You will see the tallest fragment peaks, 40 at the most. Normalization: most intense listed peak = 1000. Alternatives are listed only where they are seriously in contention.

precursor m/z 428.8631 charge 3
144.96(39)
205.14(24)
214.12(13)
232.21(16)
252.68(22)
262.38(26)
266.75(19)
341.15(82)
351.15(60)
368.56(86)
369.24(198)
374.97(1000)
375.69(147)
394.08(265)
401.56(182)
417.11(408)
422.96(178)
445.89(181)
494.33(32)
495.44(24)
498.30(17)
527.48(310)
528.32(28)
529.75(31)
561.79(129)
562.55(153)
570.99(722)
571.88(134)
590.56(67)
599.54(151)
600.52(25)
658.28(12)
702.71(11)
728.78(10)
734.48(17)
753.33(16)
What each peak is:
mz,ion
205.14,y_3++ +M[+15.9949]SR
445.89,y_7++
527.48,y_8++ +Y
570.99,y_9++ +S
599.54,y_10++ +G
144.96,b_2 +SG
561.79,y_9-H2O++
422.96,precursor-H2O+++
Proposed sequence: SGSYRPNNM[+15.9949]SR (confidence 0.99)
Modified residues: oxidation on M9 | Calculated mass: 1283.5677 Da | Precursor mass error: -0.2 ppm | Matched intensity: 36% | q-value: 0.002 | Source protein: Chromodomain-helicase-DNA-binding protein 2 (CHD2, O14647) | Residues: 1686-1696 | Organism: Homo sapiens | Neutral mass: 1283.567 Da

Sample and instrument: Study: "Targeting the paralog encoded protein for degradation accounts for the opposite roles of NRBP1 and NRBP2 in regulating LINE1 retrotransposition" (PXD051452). The specimen is from Homo sapiens. Experimental condition: strain: MCF-7; material: cells; extract: immunoprecipitate, in-gel trypsin digest. Digestion was done with trypsin. MS2 resolution: low (0.5 m/z tolerance).